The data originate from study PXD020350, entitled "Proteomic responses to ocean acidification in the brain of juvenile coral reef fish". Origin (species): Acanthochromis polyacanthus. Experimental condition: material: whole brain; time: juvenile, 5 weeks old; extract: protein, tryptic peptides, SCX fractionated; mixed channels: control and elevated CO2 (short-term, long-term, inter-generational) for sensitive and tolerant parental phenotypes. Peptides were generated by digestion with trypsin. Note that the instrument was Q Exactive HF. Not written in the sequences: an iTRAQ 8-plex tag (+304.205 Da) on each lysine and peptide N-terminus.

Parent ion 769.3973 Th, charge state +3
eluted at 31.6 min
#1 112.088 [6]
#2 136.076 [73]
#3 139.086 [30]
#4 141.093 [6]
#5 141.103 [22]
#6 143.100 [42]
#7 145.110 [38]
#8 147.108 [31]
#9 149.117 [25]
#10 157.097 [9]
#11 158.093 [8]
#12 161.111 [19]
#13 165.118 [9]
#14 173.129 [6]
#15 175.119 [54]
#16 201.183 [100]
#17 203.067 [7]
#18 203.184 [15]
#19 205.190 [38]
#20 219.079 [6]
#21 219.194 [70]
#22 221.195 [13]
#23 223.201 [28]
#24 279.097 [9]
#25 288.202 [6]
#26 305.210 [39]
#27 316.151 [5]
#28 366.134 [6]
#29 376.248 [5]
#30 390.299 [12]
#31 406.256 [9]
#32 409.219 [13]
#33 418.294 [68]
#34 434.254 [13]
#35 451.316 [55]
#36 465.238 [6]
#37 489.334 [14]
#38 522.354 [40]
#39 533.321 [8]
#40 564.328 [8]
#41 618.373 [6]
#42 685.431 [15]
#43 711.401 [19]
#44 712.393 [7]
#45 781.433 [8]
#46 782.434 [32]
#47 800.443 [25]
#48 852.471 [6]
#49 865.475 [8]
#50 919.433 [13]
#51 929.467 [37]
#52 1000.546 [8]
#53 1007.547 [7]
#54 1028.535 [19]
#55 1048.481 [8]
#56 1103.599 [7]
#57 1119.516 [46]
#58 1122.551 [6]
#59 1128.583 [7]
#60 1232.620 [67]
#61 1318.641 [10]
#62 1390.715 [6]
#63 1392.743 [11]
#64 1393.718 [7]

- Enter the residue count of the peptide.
  Length: 15 residues.

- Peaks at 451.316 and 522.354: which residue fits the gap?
  A difference of 71.038 is observed; it matches alanine (A), residue mass 71.037.

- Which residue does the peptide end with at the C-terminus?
  Lysine (K).

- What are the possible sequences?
  1. TTGFAM(ox)VYDSLDYAK	near certain, 99%

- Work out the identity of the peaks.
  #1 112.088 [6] ?
#2 136.076 [73] Y immonium
#3 139.086 [30] ?
#4 141.093 [6] ?
#5 141.103 [22] ?
#6 143.100 [42] ?
#7 145.110 [38] ?
#8 147.108 [31] ?
#9 149.117 [25] ?
#10 157.097 [9] ?
#11 158.093 [8] ?
#12 161.111 [19] ?
#13 165.118 [9] ?
#14 173.129 [6] ?
#15 175.119 [54] ?
#16 201.183 [100] ?
#17 203.067 [7] ?
#18 203.184 [15] ?
#19 205.190 [38] ?
#20 219.079 [6] ?
#21 219.194 [70] ?
#22 221.195 [13] ?
#23 223.201 [28] ?
#24 279.097 [9] ?
#25 288.202 [6] ?
#26 305.210 [39] intact tag
#27 316.151 [5] int(DSL)
#28 366.134 [6] ?
#29 376.248 [5] ?
#30 390.299 [12] ?
#31 406.256 [9] b1
#32 409.219 [13] ?
#33 418.294 [68] ?
#34 434.254 [13] ?
#35 451.316 [55] y1
#36 465.238 [6] ?
#37 489.334 [14] ?
#38 522.354 [40] y2
#39 533.321 [8] ?
#40 564.328 [8] b3
#41 618.373 [6] ?
#42 685.431 [15] ?
#43 711.401 [19] b4
#44 712.393 [7] ?
#45 781.433 [8] ?
#46 782.434 [32] b5
#47 800.443 [25] y4
#48 852.471 [6] ?
#49 865.475 [8] b6-CH4SO
#50 919.433 [13] ?
#51 929.467 [37] b6
#52 1000.546 [8] a7
#53 1007.547 [7] ?
#54 1028.535 [19] b7
#55 1048.481 [8] ?
#56 1103.599 [7] ?
#57 1119.516 [46] ?
#58 1122.551 [6] ?
#59 1128.583 [7] ?
#60 1232.620 [67] ?
#61 1318.641 [10] ?
#62 1390.715 [6] ?
#63 1392.743 [11] ?
#64 1393.718 [7] ?
Likely also present: IAEYAFEYAR (2+, m/z 768.90): 175.119 (y1) | 409.219 (y3) | 489.334 (b2) | 618.373 (b3) | 781.433 (b4) | 852.471 (b5) | 919.433 (y7) | 1128.583 (b7)